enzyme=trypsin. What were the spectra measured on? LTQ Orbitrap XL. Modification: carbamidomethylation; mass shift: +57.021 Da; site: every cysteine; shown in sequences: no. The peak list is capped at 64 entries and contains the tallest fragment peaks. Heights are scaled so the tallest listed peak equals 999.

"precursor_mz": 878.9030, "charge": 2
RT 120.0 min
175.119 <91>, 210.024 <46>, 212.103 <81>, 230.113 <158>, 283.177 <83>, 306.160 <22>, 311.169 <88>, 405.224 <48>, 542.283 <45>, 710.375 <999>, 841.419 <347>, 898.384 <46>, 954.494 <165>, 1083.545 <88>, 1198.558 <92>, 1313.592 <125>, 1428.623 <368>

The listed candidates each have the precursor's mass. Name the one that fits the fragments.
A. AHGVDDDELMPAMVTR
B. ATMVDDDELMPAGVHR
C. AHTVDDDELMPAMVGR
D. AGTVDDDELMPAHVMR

D, i.e. AGTVDDDELMPAHVMR. Tally of matched b and y ions: 1 for A, 1 for B, 1 for C and 12 for D.

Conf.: confident
Ions assigned:
175.119: y1
212.103: b3-H2O
230.113: b3
306.160: y2
311.169: b4-H2O
405.224: y3
542.283: y4
710.375: y6
841.419: y7
898.384: b9-H2O
954.494: y8
1083.545: y9
1198.558: y10
1313.592: y11
1428.623: y12